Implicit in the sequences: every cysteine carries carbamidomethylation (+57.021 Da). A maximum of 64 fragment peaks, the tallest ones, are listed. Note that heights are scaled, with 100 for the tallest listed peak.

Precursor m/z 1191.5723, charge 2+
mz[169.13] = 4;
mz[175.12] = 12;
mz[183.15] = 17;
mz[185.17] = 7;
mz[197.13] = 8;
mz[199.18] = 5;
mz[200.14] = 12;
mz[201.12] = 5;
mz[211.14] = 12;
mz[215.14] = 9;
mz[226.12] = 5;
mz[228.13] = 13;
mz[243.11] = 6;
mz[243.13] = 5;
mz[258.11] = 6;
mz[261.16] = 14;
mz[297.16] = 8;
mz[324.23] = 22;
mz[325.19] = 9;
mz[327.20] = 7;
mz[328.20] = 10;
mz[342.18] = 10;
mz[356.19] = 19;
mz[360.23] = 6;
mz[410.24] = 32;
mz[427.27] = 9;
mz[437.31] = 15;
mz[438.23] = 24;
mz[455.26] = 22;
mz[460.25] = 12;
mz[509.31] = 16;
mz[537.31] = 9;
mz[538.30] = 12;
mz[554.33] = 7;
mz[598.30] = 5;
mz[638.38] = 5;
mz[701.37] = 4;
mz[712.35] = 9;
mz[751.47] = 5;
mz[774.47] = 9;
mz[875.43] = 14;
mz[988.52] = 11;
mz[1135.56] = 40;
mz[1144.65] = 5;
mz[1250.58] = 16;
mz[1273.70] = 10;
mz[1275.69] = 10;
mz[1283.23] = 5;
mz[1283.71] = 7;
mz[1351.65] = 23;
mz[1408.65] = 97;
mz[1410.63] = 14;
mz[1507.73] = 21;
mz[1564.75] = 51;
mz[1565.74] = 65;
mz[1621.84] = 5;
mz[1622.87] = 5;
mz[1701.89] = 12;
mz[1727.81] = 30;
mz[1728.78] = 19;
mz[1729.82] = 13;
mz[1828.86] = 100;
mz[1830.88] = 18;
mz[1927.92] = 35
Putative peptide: VGANLVTYGVGTDFLYNMYER, probability 99%
Elemental formula: C108H160N26O33S
Calculated mass: 2381.1362 Da
Precursor error: -2.6 ppm
Cleavages seen: 15 of 20
From protein: Outer membrane protein (B0X64_10035, A0A4Y4XCN8)
Protein positions: 357-377
Order not shown by the fragments: V1-A3, L15-Y16, M18-E20
Interpreted peaks:
* 175.12 = y1
* 200.14 = a3
* 211.14 = b3-17
* 228.13 = b3
* 324.23 = b4-18
* 342.18 = b4
* 427.27 = a5
* 437.31 = b5-18
* 438.23 = b5-17
* 455.26 = b5
* 537.31 = b6-17
* 554.33 = b6
* 598.30 = y4
* 638.38 = b7-17
* 712.35 = y5
* 875.43 = y6 or b9
* 988.52 = y7
* 1135.56 = y8
* 1250.58 = y9
* 1351.65 = y10
* 1408.65 = y11
* 1507.73 = y12
* 1564.75 = y13
* 1727.81 = y14
* 1728.78 = y14 13C
* 1828.86 = y15
* 1927.92 = y16

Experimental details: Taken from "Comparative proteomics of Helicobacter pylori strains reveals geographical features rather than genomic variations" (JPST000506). Experimental condition: organism: Helicobacter pylori. The protease here was trypsin. Fragment masses are of low resolution, good to about 0.5 m/z.